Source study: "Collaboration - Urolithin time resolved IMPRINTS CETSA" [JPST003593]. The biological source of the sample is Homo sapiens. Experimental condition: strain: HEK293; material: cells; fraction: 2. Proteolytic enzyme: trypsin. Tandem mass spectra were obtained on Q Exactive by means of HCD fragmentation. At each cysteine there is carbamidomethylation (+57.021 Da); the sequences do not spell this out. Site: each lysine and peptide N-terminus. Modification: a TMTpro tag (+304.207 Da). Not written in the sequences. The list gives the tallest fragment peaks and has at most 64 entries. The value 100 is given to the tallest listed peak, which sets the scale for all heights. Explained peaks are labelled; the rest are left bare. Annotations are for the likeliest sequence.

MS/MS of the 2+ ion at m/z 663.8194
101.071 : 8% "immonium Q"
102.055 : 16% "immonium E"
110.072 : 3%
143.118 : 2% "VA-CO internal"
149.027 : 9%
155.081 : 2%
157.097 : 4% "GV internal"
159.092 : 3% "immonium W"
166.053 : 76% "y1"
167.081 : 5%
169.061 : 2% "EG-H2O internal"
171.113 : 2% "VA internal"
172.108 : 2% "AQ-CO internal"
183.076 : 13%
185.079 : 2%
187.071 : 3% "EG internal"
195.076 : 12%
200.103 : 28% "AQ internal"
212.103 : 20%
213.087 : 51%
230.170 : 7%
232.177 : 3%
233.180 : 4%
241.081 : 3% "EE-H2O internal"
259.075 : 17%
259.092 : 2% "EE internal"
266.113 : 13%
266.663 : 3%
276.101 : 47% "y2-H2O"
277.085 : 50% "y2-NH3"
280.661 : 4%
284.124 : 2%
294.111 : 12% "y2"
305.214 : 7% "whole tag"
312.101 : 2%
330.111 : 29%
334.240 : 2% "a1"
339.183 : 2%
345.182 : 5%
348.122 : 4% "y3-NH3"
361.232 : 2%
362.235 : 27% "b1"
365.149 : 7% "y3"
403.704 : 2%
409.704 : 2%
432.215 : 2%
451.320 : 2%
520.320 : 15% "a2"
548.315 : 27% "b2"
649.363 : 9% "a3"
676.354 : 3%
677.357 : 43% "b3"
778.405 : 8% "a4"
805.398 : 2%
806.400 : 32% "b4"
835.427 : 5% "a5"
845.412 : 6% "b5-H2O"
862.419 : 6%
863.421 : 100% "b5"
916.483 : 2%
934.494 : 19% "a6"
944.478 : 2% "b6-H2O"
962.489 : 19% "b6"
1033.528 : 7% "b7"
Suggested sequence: GWEEGVAQM(+15.99) (99%)
PTMs: oxidation on M9
Mass error: -0.3 ppm
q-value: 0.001
Protein match: Peptidyl-prolyl cis-trans isomerase FKBP1A (FKBP1A, P62942)
Organism: Homo sapiens
Neutral mass: 1325.624 Da
Termini: one end was not made by the enzyme
Order taken from the database: none